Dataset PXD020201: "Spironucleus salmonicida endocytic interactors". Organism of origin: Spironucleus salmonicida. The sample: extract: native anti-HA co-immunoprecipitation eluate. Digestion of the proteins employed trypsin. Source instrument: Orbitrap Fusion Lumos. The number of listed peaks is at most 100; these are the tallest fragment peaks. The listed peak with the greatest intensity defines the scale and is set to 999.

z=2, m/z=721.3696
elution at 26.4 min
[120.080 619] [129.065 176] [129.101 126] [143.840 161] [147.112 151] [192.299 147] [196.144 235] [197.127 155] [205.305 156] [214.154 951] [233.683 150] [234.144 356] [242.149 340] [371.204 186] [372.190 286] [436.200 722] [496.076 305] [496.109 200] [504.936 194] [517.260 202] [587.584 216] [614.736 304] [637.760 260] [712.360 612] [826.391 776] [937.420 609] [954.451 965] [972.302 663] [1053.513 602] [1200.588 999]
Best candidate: QIFVQNYISDSK
Assignment confidence: 99%
Alternatives: -
PTMs: none
Chemical formula: C65H100N16O21
Calculated monoisotopic mass: 1440.7249 Da
Precursor error: -0.2 ppm
Share of listed intensity explained: 70%
Taxon: Spironucleus salmonicida
Observed mass: 1440.725 Da
Stretches of unproven order: Q1-I2, Y7-I8, S9-D10
Peak identities: 147.112 is y1, 234.144 is y2, 436.200 is y4, 712.360 is y6, 826.391 is y7, 954.451 is y8, 1053.513 is y9, 1200.588 is y10, 242.149 is b2, 129.101 is y1-H2O, 937.420 is y8-NH3, 371.204 is b3-H2O, 372.190 is b3-NH3, 214.154 is a2, 120.080 is immonium F